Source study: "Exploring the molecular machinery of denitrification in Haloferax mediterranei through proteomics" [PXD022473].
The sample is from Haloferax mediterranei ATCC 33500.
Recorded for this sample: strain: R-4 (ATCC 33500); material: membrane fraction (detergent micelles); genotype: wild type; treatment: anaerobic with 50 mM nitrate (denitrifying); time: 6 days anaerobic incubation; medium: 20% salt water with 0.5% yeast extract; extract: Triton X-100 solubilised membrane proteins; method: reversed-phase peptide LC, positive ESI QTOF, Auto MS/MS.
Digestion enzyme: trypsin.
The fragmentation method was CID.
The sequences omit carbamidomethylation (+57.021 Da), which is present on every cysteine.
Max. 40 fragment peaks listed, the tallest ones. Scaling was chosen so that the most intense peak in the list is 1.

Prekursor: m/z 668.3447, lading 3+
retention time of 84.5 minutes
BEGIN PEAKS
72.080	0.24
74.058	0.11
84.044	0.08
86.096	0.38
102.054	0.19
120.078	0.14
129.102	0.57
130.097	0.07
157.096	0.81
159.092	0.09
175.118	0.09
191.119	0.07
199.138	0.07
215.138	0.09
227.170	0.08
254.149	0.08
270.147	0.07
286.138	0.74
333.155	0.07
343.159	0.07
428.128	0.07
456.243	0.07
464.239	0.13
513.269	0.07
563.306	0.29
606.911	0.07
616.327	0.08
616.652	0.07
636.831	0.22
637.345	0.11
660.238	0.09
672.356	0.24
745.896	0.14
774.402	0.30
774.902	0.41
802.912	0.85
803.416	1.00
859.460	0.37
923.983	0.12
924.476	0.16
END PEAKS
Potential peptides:
1) GVELGGFAFPGTDRPDLVR [90%]
Modified residues: none
Molecular formula: C90H139N25O27
Mass error: -7.5 ppm
Explained intensity: 82%
Bond coverage: 9 of 18
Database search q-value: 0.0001
Taxon: Haloferax mediterranei
Precursor neutral mass: 2002.012 Da
Residues whose order the peaks leave open: G1-V2, P10-V18
Labelled peaks:
* 803.416 = y15++ 13C
* 802.912 = y15++
* 157.096 = b2+
* 286.138 = b3+
* 129.102 = a2+
* 774.902 = y14++ 13C
* 86.096 = imm L/I
* 859.460 = y16++
* 774.402 = y14++
* 563.306 = y10++
* 672.356 = y12++
* 72.080 = imm V
* 636.831 = y11++
* 102.054 = imm E
* 745.896 = y13++
* 120.078 = imm F
* 923.983 = y17++
* 175.118 = y1+
* 84.044 = imm E-H2O
* 456.243 = b5+
* 333.155 = int. GGFA
* 513.269 = b6+